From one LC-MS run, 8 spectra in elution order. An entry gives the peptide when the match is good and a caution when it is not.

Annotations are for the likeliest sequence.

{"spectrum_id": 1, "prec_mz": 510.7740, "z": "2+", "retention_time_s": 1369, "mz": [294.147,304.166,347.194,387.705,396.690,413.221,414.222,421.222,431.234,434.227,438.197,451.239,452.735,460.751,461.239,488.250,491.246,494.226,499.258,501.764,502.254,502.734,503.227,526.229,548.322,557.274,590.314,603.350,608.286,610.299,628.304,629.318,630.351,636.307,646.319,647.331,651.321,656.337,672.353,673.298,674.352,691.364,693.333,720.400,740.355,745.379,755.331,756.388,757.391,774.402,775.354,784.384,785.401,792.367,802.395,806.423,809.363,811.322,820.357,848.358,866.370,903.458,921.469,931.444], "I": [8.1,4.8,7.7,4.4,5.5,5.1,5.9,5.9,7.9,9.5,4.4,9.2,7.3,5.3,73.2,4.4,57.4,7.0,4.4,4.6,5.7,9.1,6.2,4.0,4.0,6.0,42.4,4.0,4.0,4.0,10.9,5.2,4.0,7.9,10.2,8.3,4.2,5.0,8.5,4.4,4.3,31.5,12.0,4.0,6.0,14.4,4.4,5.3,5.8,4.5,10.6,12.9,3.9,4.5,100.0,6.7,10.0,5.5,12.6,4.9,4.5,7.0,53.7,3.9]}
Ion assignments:
347.194 y3+ +AEK
434.227 y4+ +S
491.246 y5+ +G
590.314 y6+ +V
691.364 y7+ +T
774.402 y8+ +T(-18.01)
387.705 y8++
921.469 y9+ +F
461.239 y9++
431.234 b4+
674.352 b7+ +VGS
756.388 y8-H2O+
903.458 y9-H2O+
413.221 b4-H2O+
656.337 b7-H2O+
501.764 precursor-H2O++
502.254 precursor-NH3++
Top hit: VFT(-18.01)TVGSAEK [probable, 90%]

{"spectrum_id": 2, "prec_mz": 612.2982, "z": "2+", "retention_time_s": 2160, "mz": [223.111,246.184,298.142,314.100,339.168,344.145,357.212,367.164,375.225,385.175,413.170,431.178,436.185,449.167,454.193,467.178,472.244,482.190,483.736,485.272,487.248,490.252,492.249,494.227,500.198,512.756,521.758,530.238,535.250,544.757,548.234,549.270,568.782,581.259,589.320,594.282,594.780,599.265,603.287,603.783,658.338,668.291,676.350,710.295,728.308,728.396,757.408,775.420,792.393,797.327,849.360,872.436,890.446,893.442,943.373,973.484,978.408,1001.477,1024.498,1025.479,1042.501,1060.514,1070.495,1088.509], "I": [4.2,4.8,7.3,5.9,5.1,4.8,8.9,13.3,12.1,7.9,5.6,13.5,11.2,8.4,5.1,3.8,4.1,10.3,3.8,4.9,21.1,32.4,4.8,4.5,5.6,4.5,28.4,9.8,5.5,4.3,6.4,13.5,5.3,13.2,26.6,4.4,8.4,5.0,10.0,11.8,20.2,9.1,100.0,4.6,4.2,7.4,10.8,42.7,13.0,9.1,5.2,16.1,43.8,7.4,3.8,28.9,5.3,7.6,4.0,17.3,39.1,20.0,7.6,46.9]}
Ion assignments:
246.184 y2+ +VK
375.225 y3+ +E
490.252 y4+ +D
589.320 y5+ +V
676.350 y6+ +S
775.420 y7+ +V
890.446 y8+ +D
973.484 y9+ +T(-18.01)
487.248 y9++
1060.514 y10+ +S
449.167 b4+
548.234 b5+ +V
849.360 b8+ +SVD
978.408 b9+ +E
357.212 y3-H2O+
472.244 y4-H2O+
658.338 y6-H2O+
757.408 y7-H2O+
872.436 y8-H2O+
1042.501 y10-H2O+
521.758 y10-H2O++
223.111 a2+
603.287 precursor-H2O++
603.783 precursor-NH3++
298.142 internal T(-18.01)DV
344.145 internal VDE
385.175 internal ST(-18.01)DV
431.178 internal SVDE
Top hit: YST(-18.01)DVSVDEVK [possible, 60%]; else YSTD(-18.01)VSVDEVK [unlikely, 30%]
These differ only in where the modification sits.

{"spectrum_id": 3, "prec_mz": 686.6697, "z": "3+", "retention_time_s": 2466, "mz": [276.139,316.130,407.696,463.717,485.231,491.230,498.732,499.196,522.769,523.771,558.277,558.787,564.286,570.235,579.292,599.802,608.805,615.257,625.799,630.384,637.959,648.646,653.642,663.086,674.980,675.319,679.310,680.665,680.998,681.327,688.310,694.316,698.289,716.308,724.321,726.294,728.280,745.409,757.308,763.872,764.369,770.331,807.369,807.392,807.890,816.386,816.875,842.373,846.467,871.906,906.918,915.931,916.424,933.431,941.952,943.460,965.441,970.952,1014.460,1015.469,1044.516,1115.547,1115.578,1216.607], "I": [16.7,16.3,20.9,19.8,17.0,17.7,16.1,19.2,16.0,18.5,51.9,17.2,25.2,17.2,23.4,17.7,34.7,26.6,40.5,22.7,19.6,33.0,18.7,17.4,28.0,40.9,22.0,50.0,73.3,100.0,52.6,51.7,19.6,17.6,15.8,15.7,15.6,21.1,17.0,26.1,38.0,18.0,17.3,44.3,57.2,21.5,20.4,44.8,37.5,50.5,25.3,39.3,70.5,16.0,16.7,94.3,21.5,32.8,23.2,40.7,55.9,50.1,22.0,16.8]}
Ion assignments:
630.384 y5+
745.409 y6+ +D
846.467 y7+ +T
943.460 y8+ +D(-18.01)
1044.516 y9+ +T
522.769 y9++
1115.547 y10+ +A
558.277 y10++
1216.607 y11+ +T
608.805 y11++
816.386 y14++ +HDY
915.931 y16++ +AQ
653.642 y17+++ +Q
564.286 b5+
679.310 b6+ +D
842.373 b7+ +Y
1014.460 b9+ +TA
599.802 y11-H2O++
681.327 y12-H2O++
807.369 y14-H2O++
871.906 y15-NH3++
906.918 y16-H2O++
970.952 y17-H2O++
498.732 b9-H2O++
770.331 b14-H2O++
680.665 precursor-H2O+++
680.998 precursor-NH3+++
916.424 y16++ M+1
Top hit: VQAQHDYTATD(-18.01)TDELQLK [likely, 70%]; else VQAQHDYTAT(-18.01)DTDELQLK [unlikely, 15%]
These differ only in where the modification sits.

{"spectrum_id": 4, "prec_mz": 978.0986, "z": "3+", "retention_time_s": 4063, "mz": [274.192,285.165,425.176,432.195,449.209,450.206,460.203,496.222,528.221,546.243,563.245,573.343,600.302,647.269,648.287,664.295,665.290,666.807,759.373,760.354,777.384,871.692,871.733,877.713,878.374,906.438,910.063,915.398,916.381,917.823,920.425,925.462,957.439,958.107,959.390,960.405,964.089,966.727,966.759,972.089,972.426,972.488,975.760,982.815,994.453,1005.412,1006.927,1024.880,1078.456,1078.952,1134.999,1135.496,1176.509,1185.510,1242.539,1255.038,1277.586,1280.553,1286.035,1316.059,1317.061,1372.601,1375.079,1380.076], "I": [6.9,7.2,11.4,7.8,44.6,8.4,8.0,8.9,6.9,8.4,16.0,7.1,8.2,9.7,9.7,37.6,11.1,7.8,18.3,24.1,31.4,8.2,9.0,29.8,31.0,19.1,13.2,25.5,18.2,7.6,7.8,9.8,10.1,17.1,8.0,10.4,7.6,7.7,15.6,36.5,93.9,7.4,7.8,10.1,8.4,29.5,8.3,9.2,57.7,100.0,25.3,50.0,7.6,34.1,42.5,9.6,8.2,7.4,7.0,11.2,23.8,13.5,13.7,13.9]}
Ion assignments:
274.192 y2+ +VR
425.176 y3+ +C(+47.98)
496.222 y4+ +A
1078.456 y18++
1134.999 y19++ +L
1185.510 y20++ +T
1242.539 y21++ +N
1316.059 y22++ +M(+15.99)
877.713 y22+++
1372.601 y23++ +L
915.398 y23+++
449.209 b4+
563.245 b5+ +N
664.295 b6+ +T
777.384 b7+ +L
1176.509 y20-H2O++
600.302 b6-CH4SO+
647.269 b6-NH3+
759.373 b7-H2O+
760.354 b7-NH3+
906.438 b8-H2O+
972.089 precursor-H2O+++
972.426 precursor-NH3+++
1078.952 y18++ M+1
1135.496 y19++ M+1
Top hit: STLM(+15.99)NTLFNTTFETEEASHHEAC(+47.98)VR [unlikely, 35%]

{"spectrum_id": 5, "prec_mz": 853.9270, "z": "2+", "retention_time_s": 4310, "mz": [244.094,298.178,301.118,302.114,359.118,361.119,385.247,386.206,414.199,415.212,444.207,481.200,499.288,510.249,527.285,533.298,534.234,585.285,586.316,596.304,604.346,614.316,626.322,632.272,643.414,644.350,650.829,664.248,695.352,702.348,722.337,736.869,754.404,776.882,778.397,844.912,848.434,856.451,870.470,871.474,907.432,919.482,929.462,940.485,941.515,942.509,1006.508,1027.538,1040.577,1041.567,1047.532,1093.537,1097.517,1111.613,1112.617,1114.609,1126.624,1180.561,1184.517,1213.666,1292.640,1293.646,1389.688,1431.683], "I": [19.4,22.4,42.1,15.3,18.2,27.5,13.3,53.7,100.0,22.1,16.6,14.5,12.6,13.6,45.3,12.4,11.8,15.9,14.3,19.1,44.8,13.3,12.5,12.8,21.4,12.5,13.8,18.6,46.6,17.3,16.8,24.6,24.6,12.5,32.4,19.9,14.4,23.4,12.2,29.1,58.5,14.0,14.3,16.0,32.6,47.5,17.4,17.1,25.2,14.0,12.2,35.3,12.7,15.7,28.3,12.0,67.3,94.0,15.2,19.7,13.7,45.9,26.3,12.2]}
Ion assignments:
604.346 y6+
778.397 y7+ +C(+71.04)
907.432 y8+ +E
1006.508 y9+ +V
1093.537 y10+ +S
1180.561 y11+ +S
1293.646 y12+ +I
244.094 b2+ +NE
301.118 b3+ +G
414.199 b4+ +L
527.285 b5+ +I
614.316 b6+ +S
929.462 b9+ +SVE
695.352 y13-NH3++
596.304 b6-H2O+
386.206 a4+
499.288 a5+
844.912 precursor-H2O++
Top hit: NEGLISSVEC(+71.04)PFGGVK [confident, 99%]

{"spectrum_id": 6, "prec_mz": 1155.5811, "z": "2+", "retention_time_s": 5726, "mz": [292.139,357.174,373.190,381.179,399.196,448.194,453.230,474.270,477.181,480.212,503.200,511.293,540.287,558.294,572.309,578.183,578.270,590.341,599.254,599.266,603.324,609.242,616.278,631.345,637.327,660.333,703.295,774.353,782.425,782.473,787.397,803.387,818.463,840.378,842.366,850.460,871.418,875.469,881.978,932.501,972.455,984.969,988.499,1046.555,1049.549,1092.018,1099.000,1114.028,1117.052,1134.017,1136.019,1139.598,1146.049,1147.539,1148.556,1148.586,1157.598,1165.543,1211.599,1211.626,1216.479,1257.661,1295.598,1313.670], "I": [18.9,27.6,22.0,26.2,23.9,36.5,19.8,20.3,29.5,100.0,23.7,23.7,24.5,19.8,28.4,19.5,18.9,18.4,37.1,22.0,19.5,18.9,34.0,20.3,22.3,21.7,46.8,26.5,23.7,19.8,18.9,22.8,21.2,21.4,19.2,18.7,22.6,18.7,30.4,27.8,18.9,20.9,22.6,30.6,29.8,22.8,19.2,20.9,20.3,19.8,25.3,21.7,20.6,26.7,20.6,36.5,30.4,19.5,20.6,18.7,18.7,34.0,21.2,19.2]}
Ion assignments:
474.270 y4+
1046.555 y9+
558.294 b6+
1157.598 y10-H2O+
540.287 b6-H2O+
Top hit: VDGKTGDIFTTETSIDREGLR [unlikely, 20%]; else N(+0.98)QMQIASTLLNYGAETNIVTK [unlikely, 15%]; else NQ(+0.98)MQIASTLLNYGAETNIVTK [unlikely, 10%]

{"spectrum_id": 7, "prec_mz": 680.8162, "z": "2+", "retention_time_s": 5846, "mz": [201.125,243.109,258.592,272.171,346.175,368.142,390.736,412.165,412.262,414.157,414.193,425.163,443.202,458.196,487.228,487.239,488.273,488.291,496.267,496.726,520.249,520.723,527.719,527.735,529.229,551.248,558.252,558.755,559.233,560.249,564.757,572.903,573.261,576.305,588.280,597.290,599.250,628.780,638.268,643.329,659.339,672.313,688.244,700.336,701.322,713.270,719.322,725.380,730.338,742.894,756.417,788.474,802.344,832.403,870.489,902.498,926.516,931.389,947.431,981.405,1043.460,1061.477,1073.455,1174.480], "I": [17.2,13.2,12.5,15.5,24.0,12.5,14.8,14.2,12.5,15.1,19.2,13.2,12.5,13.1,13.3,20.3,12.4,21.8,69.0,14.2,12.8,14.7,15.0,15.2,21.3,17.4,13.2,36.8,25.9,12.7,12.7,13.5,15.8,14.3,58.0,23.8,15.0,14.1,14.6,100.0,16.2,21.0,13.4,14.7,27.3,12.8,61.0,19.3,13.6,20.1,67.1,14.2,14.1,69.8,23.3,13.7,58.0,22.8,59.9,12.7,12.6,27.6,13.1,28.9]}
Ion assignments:
243.109 y2+ +SH
487.228 y4+ +LM
588.280 y5+ +T
719.322 y6+ +M
832.403 y7+ +I
947.431 y8+ +D
1061.477 y9+ +N
414.193 b4+
529.229 b5+ +D
701.322 y6-H2O+
1043.460 y9-H2O+
558.252 y10-NH3++
201.125 a2+
672.313 precursor-NH3++
Top hit: DLANDIMTLMSH [confident, 99%]

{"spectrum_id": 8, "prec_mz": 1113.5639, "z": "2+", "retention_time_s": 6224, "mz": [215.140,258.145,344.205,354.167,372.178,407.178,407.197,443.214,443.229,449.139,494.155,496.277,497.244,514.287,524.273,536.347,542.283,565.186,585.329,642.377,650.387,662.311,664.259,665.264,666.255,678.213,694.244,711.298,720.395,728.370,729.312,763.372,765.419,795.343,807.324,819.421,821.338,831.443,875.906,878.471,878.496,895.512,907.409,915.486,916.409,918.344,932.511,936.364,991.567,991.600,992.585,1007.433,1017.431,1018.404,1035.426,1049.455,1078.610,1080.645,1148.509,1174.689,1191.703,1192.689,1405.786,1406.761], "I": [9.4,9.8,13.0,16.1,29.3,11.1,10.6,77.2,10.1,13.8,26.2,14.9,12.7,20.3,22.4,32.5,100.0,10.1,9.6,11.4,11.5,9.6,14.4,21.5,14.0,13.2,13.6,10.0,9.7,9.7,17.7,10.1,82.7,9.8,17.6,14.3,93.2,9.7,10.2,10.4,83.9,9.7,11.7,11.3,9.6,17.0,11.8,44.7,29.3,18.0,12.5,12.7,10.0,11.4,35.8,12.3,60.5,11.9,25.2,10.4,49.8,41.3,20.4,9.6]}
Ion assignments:
536.347 y4+
650.387 y5+ +N
765.419 y6+ +D
878.496 y7+ +L
991.567 y8+ +L
1078.610 y9+ +S
1191.703 y10+ +L
1405.786 y12+ +DV
372.178 b3+ +ELE
443.214 b4+ +A
542.283 b5+ +V
821.338 b7+ +C(+47.98)Q
936.364 b8+ +D
1035.426 b9+ +V
1148.509 b10+ +L
1174.689 y10-NH3+
354.167 b3-H2O+
524.273 b5-H2O+
918.344 b8-H2O+
1017.431 b9-H2O+
1018.404 b9-NH3+
215.140 a2+
514.287 a5+
1007.433 a9+
494.155 internal VC(+47.98)QD
Top hit: ELEAVC(+47.98)QDVLSLLDNYLIK [probable, 90%]

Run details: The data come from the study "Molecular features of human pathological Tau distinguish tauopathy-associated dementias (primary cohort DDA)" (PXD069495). The sample originates from Homo sapiens. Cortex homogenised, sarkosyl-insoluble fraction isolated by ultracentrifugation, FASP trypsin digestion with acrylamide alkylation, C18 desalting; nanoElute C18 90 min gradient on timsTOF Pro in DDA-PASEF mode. Sample details: material: cerebral cortex; clinical group: chronic traumatic encephalopathy; extract: sarkosyl-insoluble fraction. For digestion, trypsin was used. The instrument was timsTOF Pro.